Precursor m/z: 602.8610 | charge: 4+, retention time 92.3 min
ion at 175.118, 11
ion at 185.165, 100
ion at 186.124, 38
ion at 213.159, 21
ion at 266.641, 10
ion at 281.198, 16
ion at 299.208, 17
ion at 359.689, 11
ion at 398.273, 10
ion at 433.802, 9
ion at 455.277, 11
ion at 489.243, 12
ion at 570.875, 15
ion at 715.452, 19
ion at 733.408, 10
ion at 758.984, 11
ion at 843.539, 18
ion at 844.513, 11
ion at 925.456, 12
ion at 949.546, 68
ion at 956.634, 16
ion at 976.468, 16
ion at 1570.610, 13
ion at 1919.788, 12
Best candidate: LVGKLPNGTTATDLALKVTQVLR
P(correct): 90%
Other possibilities: none
Modifications: none
Calculated mass: 2407.4162 Da
Explained intensity: 68%
From protein: Aconitate hydratase A (citB, P09339)
Residues the ladder does not order: L1-V2, G3-K4, P6-D13, L14-A15, V18-L22
Marked peaks:
175.118 → y1
185.165 → a2
186.124 → internal-GK
213.159 → b2
299.208 → internal-GKL
398.273 → b4
570.875 → y10++
715.452 → y6
843.539 → y7
949.546 → y18++
956.634 → y8

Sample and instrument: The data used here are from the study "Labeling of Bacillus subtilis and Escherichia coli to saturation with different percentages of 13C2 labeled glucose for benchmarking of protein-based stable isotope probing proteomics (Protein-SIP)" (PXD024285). Organisms in this study: Escherichia coli and Bacillus subtilis subsp. subtilis 6051-HGW. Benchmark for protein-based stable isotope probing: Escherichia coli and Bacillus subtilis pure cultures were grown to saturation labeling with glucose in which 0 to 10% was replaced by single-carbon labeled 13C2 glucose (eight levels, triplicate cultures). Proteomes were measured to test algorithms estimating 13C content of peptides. The protease here was trypsin. Spectra were acquired by HCD fragmentation; the instrument was Q Exactive Plus.